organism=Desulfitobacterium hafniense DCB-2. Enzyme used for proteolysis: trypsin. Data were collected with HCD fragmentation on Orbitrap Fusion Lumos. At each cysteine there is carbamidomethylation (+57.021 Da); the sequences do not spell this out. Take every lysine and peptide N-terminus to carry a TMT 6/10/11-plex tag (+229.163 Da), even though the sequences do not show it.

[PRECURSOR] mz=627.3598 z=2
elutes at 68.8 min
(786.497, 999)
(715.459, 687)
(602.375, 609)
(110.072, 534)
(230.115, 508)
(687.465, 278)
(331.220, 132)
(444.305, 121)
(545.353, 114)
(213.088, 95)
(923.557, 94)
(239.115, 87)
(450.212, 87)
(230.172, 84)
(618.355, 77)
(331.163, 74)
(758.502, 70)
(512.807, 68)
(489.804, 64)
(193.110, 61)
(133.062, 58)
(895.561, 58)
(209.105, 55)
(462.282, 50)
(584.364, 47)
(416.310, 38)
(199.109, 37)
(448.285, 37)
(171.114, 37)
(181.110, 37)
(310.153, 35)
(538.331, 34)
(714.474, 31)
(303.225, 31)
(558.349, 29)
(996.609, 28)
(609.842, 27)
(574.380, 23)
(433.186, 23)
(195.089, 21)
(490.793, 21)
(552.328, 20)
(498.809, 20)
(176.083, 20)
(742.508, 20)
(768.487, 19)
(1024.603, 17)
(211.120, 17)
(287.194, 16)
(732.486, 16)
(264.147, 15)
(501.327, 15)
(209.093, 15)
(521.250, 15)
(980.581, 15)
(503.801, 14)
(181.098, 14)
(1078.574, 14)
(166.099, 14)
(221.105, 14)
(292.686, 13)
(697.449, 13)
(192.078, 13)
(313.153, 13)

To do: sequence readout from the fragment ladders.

The precursor m/z of 627.3598 at charge 2+ translates to a neutral mass of 1252.705 Da.

Starting from water plus a proton (19.018), the y series reads from the C-terminus:
y1 133.062: +114.044 = N
y2 230.115: +97.053 = P
y3 331.163: +101.048 = T
Subtracting the last y ion from MH+: 922.55 = an unresolved gap

The b series is read from the N-terminus and starts from a proton (1.007):
b1 331.220: +330.213 = T with the terminal +229.16
b2 444.305: +113.085 = L/I
b3 545.353: +101.048 = T
b4 602.375: +57.022 = G
b5 715.459: +113.084 = L/I
b6 786.497: +71.038 = A
b7 923.557: +137.060 = H
b8 1024.603: +101.046 = T
Gap from the last b ion to MH+ - H2O: 211.10 = possibly N + P (order not shown)

TITGIAHTPN is the matched peptide, and its calculated mass is 1252.698 Da. The steps do not tell L from I, so the letters chosen there are not shown by the ladders.

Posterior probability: 0.99
Marked peaks:
Imm-H 110.072
y1 133.062
internal GI 171.114
internal TP-18 181.098
internal AH-28 181.110
internal TP 199.109
internal AH 209.105
internal HT-28 211.120
y2-17 213.088
internal HT-18 221.105
y2 230.115
intact tag 230.172
internal HT 239.115
a1 303.225
internal AHT 310.153
y3-18 313.153
y3 331.163
b1 331.220
a2 416.310
b2 444.305
y4-18 450.212
b7^2 462.282
b8-18^2 503.801
b8^2 512.807
y5-18 521.250
b3 545.353
b9-18^2 552.328
a4 574.380
b4-18 584.364
b4 602.375
parent-18^2 618.355
a5 687.465
b5-18 697.449
b5 715.459
a6 758.502
b6-18 768.487
b6 786.497
a7 895.561
b7 923.557
a8 996.609
b8 1024.603